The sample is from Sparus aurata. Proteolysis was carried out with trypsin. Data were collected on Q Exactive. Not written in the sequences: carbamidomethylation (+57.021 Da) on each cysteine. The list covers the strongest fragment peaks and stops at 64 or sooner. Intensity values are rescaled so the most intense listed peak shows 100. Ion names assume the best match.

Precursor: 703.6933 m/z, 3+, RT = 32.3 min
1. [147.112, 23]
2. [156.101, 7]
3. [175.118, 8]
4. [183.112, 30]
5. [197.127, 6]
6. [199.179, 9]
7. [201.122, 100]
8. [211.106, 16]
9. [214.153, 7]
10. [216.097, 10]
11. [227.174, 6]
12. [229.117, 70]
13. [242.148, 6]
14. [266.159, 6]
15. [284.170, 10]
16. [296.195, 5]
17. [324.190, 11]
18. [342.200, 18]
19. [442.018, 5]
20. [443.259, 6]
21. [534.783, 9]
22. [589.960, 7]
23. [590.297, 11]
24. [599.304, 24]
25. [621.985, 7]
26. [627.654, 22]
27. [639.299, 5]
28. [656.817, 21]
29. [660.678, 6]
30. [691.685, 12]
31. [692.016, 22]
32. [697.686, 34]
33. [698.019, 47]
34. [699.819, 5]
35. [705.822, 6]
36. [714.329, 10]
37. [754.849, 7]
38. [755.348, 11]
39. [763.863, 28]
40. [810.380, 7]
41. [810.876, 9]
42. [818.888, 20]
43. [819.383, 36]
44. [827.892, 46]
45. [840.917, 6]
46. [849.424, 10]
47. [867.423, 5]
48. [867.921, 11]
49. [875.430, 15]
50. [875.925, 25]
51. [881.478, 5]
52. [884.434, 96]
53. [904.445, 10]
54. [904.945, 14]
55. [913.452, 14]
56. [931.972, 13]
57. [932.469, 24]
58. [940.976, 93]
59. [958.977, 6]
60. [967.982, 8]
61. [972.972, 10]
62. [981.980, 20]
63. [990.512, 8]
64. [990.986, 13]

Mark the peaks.
147.112 (y1 +K), 284.170 (y2 +H), 534.783 (y8(2+)), 656.817 (y10(2+) +DE), 714.329 (y11(2+) +D), 763.863 (y12(2+) +V), 827.892 (y13(2+) +Q), 884.434 (y14(2+) +L), 589.960 (y14(3+)), 940.976 (y15(2+) +I), 627.654 (y15(3+)), 990.512 (y16(2+) +V), 660.678 (y16(3+)), 229.117 (b2 +EV), 342.200 (b3 +I), 599.304 (b10(2+)), 849.424 (b14(2+)), 913.452 (b15(2+) +Q), 981.980 (b16(2+) +H), 266.159 (y2-H2O), 705.822 (y11-NH3(2+)), 755.348 (y12-NH3(2+)), 818.888 (y13-H2O(2+)), 819.383 (y13-NH3(2+)), 875.430 (y14-H2O(2+)), 875.925 (y14-NH3(2+)), 931.972 (y15-H2O(2+)), 932.469 (y15-NH3(2+)), 211.106 (b2-H2O), 324.190 (b3-H2O), 590.297 (b10-H2O(2+)), 904.445 (b15-H2O(2+)), 972.972 (b16-H2O(2+)), 201.122 (a2), 697.686 (p-H2O(3+)), 698.019 (p-NH3(3+)), 199.179 (internal IL-CO), 214.153 (internal LQ-CO), 216.097 (internal NT), 227.174 (internal IL), 242.148 (internal LQ), 904.945 (b15-H2O(2+) M+1)

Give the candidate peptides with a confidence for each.
EVILQVDDERRNTEQHK
Confidence: confident